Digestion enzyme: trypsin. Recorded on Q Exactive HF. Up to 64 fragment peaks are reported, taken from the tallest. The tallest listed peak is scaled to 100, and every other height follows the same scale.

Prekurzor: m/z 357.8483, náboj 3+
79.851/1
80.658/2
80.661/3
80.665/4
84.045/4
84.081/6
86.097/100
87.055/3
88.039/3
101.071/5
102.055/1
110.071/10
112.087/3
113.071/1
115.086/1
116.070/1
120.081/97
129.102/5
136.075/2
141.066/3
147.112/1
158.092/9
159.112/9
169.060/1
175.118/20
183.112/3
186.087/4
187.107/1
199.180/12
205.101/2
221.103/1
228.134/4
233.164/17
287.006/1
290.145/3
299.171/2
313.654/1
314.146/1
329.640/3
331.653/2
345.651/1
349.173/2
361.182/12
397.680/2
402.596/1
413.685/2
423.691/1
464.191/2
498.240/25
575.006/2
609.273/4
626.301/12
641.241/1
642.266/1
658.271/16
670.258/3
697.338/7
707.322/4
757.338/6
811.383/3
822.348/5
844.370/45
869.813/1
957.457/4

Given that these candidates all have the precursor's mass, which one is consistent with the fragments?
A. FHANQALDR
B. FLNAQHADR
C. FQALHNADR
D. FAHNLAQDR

B. b and y ion matches: 2 for A, 9 for B, 3 for C and 2 for D.

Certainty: very high, 99%
Labelled peaks: y(1) = 175.118 | y(2) = 290.145 | y(3) = 361.182 | y(4) = 498.240 | y(5) = 626.301 | y(5)++ = 313.654 | y(6) = 697.338 | y(6)++ = 349.173 | y(7) = 811.383 | y(1)-NH3 = 158.092 | y(5)-NH3 = 609.273 | y(7)-NH3++ = 397.680 | a(2) = 233.164 | int NA = 186.087 | int LN = 228.134 | int LNA = 299.171 | int NAQ = 314.146 | Q-NH3 immonium = 84.045 | L/I immonium = 86.097 | N immonium = 87.055 | D immonium = 88.039 | Q immonium = 101.071 | H immonium = 110.071 | R-NH3 immonium = 112.087 | F immonium = 120.081